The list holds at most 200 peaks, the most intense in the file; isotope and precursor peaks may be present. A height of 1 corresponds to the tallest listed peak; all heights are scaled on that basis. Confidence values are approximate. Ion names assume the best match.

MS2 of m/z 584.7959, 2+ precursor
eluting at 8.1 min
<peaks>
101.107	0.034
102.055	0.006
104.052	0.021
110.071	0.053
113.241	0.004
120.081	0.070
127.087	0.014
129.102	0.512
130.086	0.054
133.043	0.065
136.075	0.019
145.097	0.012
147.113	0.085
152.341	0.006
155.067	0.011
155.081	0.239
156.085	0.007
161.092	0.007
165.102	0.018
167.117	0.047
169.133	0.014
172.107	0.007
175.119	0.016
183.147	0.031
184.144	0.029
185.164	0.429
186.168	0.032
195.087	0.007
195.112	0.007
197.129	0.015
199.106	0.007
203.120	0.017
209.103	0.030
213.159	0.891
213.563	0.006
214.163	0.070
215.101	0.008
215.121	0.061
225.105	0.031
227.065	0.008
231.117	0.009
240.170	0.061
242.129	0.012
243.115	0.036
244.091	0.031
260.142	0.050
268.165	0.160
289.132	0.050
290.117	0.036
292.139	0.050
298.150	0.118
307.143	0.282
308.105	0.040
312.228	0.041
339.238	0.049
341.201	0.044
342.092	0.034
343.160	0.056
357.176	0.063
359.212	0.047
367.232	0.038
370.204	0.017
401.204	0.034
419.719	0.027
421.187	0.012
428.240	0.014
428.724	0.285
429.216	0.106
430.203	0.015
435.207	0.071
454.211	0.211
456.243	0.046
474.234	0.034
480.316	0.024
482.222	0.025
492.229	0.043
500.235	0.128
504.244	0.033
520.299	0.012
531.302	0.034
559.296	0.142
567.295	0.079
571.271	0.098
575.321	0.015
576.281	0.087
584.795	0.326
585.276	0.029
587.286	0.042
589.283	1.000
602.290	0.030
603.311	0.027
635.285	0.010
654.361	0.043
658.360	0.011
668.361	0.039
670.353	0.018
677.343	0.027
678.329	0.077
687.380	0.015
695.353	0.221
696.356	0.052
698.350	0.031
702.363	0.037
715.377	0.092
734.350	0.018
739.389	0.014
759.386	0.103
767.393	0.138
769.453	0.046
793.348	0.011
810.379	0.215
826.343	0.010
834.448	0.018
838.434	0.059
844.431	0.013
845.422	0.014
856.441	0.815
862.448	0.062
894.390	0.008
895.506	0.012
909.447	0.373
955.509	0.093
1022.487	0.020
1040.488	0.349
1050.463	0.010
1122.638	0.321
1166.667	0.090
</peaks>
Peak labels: y_1 +K (147.113), y_2 +C[+57.0215] (307.143), y_3 +F (454.211), y_4 +L (567.295), y_5 +Q (695.353), y_6 +D (810.379), y_7 +V (909.447), y_8 +M (1040.488), b_2 +KM (260.142), b_3 +V (359.212), b_4 +D (474.234), b_5 +Q (602.290), b_6 +L (715.377), b_7 +F (862.448), b_8 +C[+57.0215] (1022.487), y_1-H2O (129.102), y_1-NH3 (130.086), y_2-H2O (289.132), y_2-NH3 (290.117), y_5-NH3 (678.329), y_6-NH3 (793.348), b_2-H2O (242.129), b_2-NH3 (243.115), b_3-H2O (341.201), b_6-NH3 (698.350), b_7-H2O (844.431), b_7-NH3 (845.422), a_1 (101.107), a_6 (687.380), a_7 (834.448), parent-NH3^2+ (576.281), parent^2+ (584.795), int VDQ (343.160), int DQL (357.176), int LFC[+57.0215] (421.187), int VDQL (456.243), int DQLF (504.244), Imm-M (104.052), Imm-F (120.081), Imm-C(cam) (133.043), y_5 13C (696.356)
Leading candidate: KMVDQLFC[+57.0215]K (near certain, 99%)
Modified residues: carbamidomethylation on C8
Monoisotopic mass: 1167.5780 Da
Precursor error: -0.7 ppm
Share of listed intensity explained: 36%
Cleavages seen: 8 of 8
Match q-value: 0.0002
Neutral mass: 1167.577 Da
Order taken from the database: none

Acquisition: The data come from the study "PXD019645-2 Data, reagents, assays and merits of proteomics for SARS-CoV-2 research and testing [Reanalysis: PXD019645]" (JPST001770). The digest was prepared with trypsin. Data acquired on Orbitrap Fusion Lumos.